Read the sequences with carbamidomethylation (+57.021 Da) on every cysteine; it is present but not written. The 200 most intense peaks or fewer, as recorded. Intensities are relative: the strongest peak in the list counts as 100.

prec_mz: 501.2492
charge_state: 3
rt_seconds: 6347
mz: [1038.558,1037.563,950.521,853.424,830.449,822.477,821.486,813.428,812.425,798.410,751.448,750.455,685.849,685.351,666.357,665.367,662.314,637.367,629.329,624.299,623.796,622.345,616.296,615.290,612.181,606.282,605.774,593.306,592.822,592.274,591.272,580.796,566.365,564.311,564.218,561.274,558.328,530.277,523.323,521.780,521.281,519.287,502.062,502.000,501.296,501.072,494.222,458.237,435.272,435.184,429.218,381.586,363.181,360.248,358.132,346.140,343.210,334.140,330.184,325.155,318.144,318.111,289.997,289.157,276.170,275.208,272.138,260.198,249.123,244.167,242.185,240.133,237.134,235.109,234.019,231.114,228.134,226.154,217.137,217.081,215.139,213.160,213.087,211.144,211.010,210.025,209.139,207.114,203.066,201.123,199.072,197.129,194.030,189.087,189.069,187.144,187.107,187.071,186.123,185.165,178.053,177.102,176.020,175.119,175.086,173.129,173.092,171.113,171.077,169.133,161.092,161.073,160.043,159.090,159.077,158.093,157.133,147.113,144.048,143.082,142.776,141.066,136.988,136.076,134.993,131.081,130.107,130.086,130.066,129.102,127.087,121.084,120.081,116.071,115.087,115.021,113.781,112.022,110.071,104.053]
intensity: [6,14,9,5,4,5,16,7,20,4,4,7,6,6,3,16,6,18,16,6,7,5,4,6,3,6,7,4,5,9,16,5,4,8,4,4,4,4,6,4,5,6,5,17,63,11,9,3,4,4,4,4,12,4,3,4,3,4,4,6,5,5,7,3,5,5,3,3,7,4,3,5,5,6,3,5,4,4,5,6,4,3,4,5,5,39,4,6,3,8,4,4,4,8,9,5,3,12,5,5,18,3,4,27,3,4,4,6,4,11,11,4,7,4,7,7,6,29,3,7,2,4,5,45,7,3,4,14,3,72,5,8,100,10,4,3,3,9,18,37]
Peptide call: MGEFSEAINTFKK
Est. probability: 0.99
Runners-up: none close
Backbone bonds with an ion: 11 of 12
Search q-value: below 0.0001
Observed mass: 1500.726 Da
Fragment ions: {"104.05": "immonium M", "120.08": "immonium F", "121.08": "immonium F isotope", "129.10": "y1-H2O", "130.09": "y1-NH3", "130.11": "y1-H2O isotope", "147.11": "y1", "161.07": "a2", "189.07": "b2", "275.21": "y2", "318.11": "b3", "334.14": "internal GEF", "435.18": "internal FSEA", "519.29": "y9 2+", "523.32": "y4", "592.82": "y10 2+", "637.37": "y5", "685.85": "y12 2+", "750.46": "y6", "821.49": "y7", "950.52": "y8", "1037.56": "y9", "1038.56": "y9 isotope"}

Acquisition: Species: Arabidopsis thaliana. Digestion: trypsin. The measurements were made on Q Exactive Plus.